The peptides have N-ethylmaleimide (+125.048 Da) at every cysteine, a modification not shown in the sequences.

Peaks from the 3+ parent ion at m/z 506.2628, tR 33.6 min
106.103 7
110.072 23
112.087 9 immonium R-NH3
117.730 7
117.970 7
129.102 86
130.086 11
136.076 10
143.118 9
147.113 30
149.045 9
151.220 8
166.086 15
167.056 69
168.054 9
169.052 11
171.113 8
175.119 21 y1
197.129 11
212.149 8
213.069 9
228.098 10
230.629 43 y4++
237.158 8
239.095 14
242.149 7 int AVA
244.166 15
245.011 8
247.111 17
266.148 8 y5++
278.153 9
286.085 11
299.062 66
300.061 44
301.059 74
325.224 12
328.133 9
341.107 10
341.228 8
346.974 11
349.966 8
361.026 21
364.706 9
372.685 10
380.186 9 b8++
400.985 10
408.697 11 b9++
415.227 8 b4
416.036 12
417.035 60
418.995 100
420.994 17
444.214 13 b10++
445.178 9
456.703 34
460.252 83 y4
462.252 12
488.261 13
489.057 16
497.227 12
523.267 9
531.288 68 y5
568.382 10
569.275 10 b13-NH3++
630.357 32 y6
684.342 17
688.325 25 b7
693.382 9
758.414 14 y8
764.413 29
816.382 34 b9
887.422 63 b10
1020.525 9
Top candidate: KTANDSAAGAVAPTSR
Probability correct: 99%
Chemical formula: C61H105N21O24
Calculated mass: 1515.7641 Da
Precursor error: +1.6 ppm
Explained intensity: 29%
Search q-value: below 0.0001
Protein: ENL/AF9-related, isoform B (ear, A0A0B4KG69)
Position in protein: 358-373
Organism: Drosophila melanogaster
Order not fixed by the main ion series: K1-N4, D5-A7, P13-S15

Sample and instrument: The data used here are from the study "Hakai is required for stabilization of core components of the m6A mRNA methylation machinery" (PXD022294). The sample was taken from Drosophila melanogaster. Recorded for this sample: strain: S2R+; material: cells; genotype: control knockdown (lacZ dsRNA). Cleavage enzyme: trypsin. The measurements used Q Exactive Plus as the mass spectrometer and HCD for fragmentation.